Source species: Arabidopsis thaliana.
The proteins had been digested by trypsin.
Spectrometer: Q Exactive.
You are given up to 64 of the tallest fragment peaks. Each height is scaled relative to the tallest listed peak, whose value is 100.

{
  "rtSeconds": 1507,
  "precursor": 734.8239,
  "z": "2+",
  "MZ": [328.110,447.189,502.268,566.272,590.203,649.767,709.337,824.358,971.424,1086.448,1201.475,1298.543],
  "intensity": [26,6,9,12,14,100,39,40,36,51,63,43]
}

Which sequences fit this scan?
VAPDDFDSSC[+57.0215]TRV (0.99)

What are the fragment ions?
709.337 = y(6), 824.358 = y(7), 971.424 = y(8), 1086.448 = y(9), 1201.475 = y(10), 1298.543 = y(11), 649.767 = y(11)++